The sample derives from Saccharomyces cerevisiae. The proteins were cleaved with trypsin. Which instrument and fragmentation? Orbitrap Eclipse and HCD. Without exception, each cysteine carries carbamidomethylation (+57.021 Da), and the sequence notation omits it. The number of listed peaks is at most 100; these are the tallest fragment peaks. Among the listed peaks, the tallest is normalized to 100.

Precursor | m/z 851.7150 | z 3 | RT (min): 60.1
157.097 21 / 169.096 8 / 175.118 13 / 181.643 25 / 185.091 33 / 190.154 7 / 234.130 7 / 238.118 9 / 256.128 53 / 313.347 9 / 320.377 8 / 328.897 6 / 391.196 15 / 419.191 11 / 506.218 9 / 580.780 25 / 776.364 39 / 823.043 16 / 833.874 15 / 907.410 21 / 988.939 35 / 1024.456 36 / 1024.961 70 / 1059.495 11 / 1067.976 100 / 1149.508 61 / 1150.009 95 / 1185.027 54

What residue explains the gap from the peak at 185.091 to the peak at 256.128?
Between the peaks lies a gap of 71.037, matching alanine (A), for which the residue mass is 71.037.

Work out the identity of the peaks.
175.118 = y1, 580.780 = y9++, 776.364 = y12++, 833.874 = y13++, 907.410 = y14++, 988.939 = y15++, 1024.456 = y16++, 1067.976 = y17++, 1149.508 = y18++, 1185.027 = y19++, 185.091 = b2, 256.128 = b3, 419.191 = b4, 506.218 = b5, 238.118 = b3-H2O, 157.097 = a2, 391.196 = a4, 169.096 = PA internal, 1024.961 = y16++ isotope, 1150.009 = y18++ isotope

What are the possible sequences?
{"SPAYSAYFDYLDREGGFFYER": "near certain"}